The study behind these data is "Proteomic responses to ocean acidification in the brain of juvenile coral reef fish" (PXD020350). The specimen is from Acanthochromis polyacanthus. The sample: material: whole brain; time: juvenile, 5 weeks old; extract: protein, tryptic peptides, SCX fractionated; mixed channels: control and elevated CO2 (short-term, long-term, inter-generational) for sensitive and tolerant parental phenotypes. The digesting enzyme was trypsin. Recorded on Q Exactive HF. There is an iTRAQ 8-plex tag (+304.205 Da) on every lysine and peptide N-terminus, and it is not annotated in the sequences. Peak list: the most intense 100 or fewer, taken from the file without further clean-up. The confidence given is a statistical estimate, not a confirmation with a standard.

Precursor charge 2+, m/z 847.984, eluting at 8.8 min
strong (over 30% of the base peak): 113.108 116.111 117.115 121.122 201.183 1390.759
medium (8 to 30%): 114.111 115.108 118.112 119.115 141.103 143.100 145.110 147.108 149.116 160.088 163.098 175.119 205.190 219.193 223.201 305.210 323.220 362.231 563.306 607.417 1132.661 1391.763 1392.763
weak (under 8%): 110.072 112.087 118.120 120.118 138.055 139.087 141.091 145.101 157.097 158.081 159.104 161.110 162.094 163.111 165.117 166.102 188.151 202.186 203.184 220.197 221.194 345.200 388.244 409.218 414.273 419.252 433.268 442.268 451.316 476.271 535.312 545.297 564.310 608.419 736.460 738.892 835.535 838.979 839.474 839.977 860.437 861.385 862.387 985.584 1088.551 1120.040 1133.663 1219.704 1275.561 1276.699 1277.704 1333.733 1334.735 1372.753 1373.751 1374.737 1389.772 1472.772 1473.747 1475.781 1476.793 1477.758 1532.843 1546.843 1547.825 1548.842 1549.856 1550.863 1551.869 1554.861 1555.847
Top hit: GGGSPAEVEKR (firm, 99%)
Modified residues: only the fixed ones | Cleavages seen: 8 of 10 | Precursor neutral mass: 1693.953 Da | Order not fixed by the main ion series: P5-E7
Identified fragments: 112.09 -> immonium R-NH3, 113.11 -> reporter ion, 114.11 -> reporter ion, 115.11 -> reporter ion, 116.11 -> reporter ion, 117.12 -> reporter ion, 118.11 -> reporter ion, 118.12 -> reporter ion, 119.12 -> reporter ion, 120.12 -> reporter ion, 121.12 -> reporter ion, 175.12 -> y(1), 305.21 -> cleaved tag, 362.23 -> b(1), 419.25 -> b(2), 476.27 -> b(3), 535.31 -> a(4), 545.30 -> b(4)-H2O, 563.31 -> b(4), 564.31 -> b(4) 13C, 607.42 -> y(2), 608.42 -> y(2) 13C, 736.46 -> y(3), 835.54 -> y(4), 838.98 -> precursor-H2O 2+, 839.47 -> precursor-NH3 2+, 839.98 -> precursor-NH3 2+ 13C, 860.44 -> b(7), 1088.55 -> b(9), 1132.66 -> y(7), 1133.66 -> y(7) 13C, 1219.70 -> y(8), 1276.70 -> y(9), 1277.70 -> y(9) 13C, 1333.73 -> y(10), 1334.74 -> y(10) 13C